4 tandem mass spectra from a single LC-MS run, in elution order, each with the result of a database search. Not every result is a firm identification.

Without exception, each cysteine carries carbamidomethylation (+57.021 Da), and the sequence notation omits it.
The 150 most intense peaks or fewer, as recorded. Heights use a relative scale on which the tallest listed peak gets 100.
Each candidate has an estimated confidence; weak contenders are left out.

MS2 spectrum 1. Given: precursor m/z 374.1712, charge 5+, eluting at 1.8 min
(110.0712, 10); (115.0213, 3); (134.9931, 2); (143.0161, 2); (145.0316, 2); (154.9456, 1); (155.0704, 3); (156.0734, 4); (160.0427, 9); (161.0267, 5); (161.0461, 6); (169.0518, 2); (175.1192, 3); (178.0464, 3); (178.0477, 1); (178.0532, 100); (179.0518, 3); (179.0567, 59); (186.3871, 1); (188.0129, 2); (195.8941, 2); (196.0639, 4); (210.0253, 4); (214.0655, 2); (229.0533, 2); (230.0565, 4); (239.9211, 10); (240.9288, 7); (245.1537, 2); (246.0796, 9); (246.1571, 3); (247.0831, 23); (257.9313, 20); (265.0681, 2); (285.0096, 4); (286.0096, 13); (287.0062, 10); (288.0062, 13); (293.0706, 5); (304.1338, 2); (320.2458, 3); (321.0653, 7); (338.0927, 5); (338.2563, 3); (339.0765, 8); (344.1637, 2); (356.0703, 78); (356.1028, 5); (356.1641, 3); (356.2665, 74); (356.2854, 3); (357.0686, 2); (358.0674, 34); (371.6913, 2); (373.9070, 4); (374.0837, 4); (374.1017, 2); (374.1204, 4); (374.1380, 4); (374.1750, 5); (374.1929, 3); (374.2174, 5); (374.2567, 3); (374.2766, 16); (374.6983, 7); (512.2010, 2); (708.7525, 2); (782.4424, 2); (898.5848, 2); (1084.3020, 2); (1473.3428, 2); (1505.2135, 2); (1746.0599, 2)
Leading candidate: unknown
Neutral mass: 1865.820 Da

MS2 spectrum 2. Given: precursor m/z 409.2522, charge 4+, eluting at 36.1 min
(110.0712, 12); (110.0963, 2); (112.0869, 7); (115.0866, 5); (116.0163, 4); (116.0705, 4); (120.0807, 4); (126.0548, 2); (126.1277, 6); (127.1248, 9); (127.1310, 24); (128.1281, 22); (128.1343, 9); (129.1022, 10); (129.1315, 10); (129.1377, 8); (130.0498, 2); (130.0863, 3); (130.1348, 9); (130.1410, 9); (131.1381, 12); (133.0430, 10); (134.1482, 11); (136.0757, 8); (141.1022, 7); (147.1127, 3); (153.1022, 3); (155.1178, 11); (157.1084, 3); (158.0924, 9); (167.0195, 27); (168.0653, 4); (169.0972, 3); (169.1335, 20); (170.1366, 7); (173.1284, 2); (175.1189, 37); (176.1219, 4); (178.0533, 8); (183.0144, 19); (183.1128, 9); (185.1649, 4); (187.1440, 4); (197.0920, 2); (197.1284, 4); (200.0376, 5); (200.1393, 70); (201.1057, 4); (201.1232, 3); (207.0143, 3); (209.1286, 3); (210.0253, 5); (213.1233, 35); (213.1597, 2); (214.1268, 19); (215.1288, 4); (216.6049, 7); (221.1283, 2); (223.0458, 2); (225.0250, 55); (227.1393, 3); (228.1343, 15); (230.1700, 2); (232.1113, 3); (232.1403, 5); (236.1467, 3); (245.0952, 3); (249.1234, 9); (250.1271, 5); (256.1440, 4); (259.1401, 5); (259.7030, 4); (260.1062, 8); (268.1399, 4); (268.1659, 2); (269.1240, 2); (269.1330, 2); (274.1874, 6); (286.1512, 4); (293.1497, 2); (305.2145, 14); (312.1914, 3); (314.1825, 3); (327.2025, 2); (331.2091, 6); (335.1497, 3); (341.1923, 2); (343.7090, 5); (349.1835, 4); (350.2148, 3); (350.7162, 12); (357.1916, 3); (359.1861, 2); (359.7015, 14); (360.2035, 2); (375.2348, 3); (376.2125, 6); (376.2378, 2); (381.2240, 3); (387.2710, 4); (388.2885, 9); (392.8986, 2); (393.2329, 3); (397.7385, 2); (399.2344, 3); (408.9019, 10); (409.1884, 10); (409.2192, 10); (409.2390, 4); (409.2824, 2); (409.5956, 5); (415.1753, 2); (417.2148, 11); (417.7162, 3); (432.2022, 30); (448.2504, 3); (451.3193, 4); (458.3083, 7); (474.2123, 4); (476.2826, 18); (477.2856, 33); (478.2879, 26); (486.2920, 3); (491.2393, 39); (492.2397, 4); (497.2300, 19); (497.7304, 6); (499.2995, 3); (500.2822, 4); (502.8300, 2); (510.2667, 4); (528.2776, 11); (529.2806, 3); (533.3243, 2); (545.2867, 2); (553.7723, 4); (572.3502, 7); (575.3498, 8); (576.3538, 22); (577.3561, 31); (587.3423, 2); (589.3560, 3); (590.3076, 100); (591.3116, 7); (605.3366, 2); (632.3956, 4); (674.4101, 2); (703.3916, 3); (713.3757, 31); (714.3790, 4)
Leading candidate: no reliable match
Neutral mass: 1632.980 Da
Several fragments fit a peptide of similar m/z: NIVCVGR [z=2] - y1 175.1189, b2 228.1343, y2 232.1403, b3 327.2025, y3 331.2091, y4 491.2393, y5 590.3076, y6 703.3916

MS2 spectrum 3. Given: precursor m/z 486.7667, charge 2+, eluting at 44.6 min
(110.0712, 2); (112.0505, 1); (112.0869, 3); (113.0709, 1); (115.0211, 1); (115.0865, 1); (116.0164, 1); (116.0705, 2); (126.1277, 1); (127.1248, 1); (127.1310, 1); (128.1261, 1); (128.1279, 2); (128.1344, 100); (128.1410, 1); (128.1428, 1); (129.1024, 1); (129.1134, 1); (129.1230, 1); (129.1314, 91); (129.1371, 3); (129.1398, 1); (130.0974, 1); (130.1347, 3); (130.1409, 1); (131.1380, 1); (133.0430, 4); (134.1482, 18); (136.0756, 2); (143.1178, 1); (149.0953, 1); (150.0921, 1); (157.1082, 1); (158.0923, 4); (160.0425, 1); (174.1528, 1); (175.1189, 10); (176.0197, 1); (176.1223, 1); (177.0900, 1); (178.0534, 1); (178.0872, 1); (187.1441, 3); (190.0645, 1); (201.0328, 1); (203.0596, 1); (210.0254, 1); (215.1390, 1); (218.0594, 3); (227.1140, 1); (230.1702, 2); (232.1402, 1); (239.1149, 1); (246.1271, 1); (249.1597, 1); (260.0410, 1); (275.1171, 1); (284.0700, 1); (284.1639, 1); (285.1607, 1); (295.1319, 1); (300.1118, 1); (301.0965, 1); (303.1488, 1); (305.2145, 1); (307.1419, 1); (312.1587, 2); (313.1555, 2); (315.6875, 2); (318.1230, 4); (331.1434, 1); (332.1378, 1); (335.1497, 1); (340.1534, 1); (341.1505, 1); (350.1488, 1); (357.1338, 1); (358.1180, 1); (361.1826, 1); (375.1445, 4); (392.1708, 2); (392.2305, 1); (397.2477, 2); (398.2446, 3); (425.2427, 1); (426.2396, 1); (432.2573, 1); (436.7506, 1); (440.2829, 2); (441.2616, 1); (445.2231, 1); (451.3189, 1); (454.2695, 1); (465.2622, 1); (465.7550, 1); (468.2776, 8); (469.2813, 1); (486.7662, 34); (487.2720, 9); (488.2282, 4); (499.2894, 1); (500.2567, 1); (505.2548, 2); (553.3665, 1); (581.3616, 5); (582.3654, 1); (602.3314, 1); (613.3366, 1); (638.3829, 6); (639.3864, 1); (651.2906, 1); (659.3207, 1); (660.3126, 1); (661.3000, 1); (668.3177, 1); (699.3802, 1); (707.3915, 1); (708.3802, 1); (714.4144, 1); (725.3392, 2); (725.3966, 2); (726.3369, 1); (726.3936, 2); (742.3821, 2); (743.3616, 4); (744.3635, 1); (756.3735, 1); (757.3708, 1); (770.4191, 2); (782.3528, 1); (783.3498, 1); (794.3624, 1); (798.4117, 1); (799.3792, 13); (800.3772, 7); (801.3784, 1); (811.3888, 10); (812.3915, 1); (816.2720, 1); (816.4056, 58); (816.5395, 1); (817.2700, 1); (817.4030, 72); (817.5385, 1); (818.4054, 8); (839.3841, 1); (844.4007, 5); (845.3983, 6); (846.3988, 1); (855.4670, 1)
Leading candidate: PKLELGCR
Reliability: doubtful
Other candidates: -
Neutral mass: 971.519 Da
Peaks accounted for:
m/z 486.7662: precursor(2+)
m/z 175.1189: y1
m/z 487.2720: precursor(2+) isotope
m/z 468.2776: b4
m/z 638.3829: b6
m/z 581.3616: b5
m/z 375.1445: y3-NH3
m/z 133.0430: imm. C(cam)
m/z 158.0923: y1-NH3
m/z 318.1230: y2-NH3
m/z 112.0869: imm. R-NH3
m/z 440.2829: a4
m/z 505.2548: y4
m/z 770.4191: a7
m/z 392.1708: y3
m/z 798.4117: b7
m/z 553.3665: a5
m/z 335.1497: y2
m/z 469.2813: b4 isotope
m/z 157.1082: y1-H2O
m/z 129.1134: imm. R
m/z 582.3654: b5 isotope
m/z 639.3864: b6 isotope
m/z 176.1223: y1 isotope

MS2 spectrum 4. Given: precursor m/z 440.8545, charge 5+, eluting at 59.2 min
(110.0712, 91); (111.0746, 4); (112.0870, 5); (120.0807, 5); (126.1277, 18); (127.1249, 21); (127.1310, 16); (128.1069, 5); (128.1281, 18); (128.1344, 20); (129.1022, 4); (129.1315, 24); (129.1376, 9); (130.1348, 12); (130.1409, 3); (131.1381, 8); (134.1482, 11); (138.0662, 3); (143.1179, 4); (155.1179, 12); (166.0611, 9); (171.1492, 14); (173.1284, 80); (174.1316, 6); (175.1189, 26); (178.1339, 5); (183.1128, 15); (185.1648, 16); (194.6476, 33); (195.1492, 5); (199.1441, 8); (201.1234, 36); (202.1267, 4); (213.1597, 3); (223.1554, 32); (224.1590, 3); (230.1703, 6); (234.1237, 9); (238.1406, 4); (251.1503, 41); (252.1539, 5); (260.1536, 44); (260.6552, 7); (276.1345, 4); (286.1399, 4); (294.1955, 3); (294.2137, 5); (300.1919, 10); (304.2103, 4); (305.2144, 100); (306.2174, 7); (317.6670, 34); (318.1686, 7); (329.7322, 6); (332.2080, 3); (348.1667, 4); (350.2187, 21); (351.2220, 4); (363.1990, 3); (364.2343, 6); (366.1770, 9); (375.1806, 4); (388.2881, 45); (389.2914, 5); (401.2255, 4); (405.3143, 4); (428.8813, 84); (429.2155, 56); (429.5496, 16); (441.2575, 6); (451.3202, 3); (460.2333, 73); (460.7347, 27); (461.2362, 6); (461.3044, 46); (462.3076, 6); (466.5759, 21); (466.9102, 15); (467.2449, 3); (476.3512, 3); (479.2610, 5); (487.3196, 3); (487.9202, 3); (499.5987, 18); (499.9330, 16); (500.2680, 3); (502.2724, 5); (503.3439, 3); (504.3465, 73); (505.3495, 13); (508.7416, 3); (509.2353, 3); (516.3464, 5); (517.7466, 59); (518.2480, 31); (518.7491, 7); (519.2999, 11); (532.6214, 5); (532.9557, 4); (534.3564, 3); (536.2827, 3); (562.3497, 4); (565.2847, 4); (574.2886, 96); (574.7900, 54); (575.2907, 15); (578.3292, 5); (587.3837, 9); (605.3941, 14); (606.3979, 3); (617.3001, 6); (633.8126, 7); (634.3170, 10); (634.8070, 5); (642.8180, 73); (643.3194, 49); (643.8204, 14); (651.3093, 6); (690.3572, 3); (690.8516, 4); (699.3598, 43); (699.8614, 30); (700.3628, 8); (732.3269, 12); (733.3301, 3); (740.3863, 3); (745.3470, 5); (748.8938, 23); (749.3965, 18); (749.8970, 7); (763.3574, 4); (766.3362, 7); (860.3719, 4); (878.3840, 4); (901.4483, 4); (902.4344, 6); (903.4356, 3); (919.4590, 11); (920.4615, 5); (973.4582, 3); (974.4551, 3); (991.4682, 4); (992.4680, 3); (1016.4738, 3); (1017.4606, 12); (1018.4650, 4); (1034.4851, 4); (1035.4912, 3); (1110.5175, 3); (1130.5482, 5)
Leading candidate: no confident match
Neutral mass: 2199.236 Da

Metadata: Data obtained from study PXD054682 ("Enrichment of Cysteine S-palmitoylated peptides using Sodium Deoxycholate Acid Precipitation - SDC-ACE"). The study's record names Acyrthosiphon pisum and Mus musculus. Conditions of this sample: material: tissue membrane protein fraction (pooled TMT mix of six tissues); tmt channels: kidney, heart, brain, liver, brown adipose tissue, white adipose tissue (2 replicates each), tissue mixture; extract: SDC-ACE enriched de-palmitoylated peptides; method: TMTpro labelling, high pH RP fractionation, Orbitrap Exploris 480, HCD; fraction: high pH fraction 03. Cleaved with trypsin. The data were collected using HCD fragmentation.